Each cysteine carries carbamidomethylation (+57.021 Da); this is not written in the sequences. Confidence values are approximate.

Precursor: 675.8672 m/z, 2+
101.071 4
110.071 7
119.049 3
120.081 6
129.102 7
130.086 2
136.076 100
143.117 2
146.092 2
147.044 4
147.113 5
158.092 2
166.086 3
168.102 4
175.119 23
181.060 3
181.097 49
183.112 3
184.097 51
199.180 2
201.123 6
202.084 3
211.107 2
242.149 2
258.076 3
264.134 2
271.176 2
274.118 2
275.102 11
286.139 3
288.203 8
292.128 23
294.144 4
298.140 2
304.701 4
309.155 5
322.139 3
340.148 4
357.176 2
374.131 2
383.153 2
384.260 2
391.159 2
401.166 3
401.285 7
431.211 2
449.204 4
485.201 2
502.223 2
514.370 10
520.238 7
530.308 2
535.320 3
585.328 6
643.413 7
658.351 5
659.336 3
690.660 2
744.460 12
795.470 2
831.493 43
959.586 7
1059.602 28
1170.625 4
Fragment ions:
- 101.071: Q immonium
- 136.076: Y immonium
- 158.092: y1-NH3
- 175.119: y1
- 264.134: a2
- 271.176: y2-NH3
- 274.118: b2-H2O
- 275.102: b2-NH3
- 288.203: y2
- 292.128: b2
- 357.176: int(QK[Succinyl])
- 384.260: y3-NH3
- 401.285: y3
- 431.211: int(STEL)
- 514.370: y4
- 520.238: b3
- 530.308: y8²⁺
- 585.328: y9-H2O²⁺
- 643.413: y5
- 744.460: y6
- 831.493: y7
- 1059.602: y8
- 1170.625: y9-NH3
Peptide: YQK[Succinyl]STELLIR
Confidence in the match: firm
Other contenders: -
Mods: succinylation on K3
Theoretical neutral mass: 1349.7191 Da
Matched intensity: 57%
Bonds covered: 8 of 9
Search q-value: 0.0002
Stretches of unproven order: Y1-Q2

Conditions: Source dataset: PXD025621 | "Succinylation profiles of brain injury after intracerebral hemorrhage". Sample source (organism): Mus musculus. The sample: strain: C57BL/6; material: brain tissue; treatment: sham (saline injection); time: 3 days after surgery; extract: succinyllysine-enriched peptides. Protease: trypsin. Tandem mass spectra were obtained on Q Exactive HF by means of HCD fragmentation.